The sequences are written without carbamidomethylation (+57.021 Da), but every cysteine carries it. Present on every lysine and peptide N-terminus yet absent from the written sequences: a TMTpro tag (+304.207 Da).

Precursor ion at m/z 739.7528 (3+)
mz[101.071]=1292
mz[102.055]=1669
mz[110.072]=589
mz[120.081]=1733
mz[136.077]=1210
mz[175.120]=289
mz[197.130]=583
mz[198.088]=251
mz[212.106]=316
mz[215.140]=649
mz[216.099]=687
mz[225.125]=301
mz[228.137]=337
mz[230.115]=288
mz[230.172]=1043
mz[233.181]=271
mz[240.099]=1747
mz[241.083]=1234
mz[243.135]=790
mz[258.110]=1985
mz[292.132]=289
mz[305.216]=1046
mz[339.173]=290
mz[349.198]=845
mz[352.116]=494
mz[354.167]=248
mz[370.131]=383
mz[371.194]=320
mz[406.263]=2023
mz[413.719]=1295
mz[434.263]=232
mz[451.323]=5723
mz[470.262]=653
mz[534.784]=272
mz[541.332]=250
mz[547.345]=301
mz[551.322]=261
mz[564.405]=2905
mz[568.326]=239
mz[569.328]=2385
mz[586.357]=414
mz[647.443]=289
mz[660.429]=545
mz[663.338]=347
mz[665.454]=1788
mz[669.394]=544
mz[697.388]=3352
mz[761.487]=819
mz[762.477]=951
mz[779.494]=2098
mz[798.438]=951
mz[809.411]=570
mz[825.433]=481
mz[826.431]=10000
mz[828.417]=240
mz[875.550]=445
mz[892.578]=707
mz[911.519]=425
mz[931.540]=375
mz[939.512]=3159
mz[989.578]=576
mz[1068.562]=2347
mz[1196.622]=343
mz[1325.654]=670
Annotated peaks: y1 (451.323) | y2 (564.405) | y3 (665.454) | y4 (779.494) | y5 (892.578) | b1 (406.263) | b2 (569.328) | b3 (697.388) | b4 (826.431) | b5 (939.512) | b6 (1068.562) | b7 (1196.622) | b8 (1325.654) | y3-H2O (647.443) | y4-H2O (761.487) | y4-NH3 (762.477) | y5-NH3 (875.550) | b2-H2O (551.322) | b4-NH3 (809.411) | a2 (541.332) | a3 (669.394) | a4 (798.438) | a5 (911.519) | int TL-H2O (197.130) | int NT-H2O (198.088) | int TL (215.140) | int NT (216.099) | int EL-H2O (225.125) | int IN (228.137) | int QE-CO (230.115) | int QE-H2O (240.099) | int EL (243.135) | int QE (258.110) | int YQ (292.132) | int QEL (371.194) | Imm-Q (101.071) | Imm-E (102.055) | Imm-Y (136.077) | whole tag (305.216)
Assignment: TYQELEQEINTLK - confident
Chemical formula: C86[13C]14H163N19[15N]4O32
Theoretical neutral mass: 2216.2186 Da
Backbone bonds with an ion: 12 of 12
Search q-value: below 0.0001
Source protein: RAS guanyl-releasing protein 1 (Rasgrp1, Q9Z1S3)
Protein positions: 745-757
Taxon: Mus musculus
Precursor neutral mass: 2216.237 Da
Order not fixed by the main ion series: none

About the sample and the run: Taxon: Mus musculus. Sample conditions: material: medial prefrontal cortex. For digestion, trypsin was used. Mass spectrometer: Orbitrap Fusion Lumos.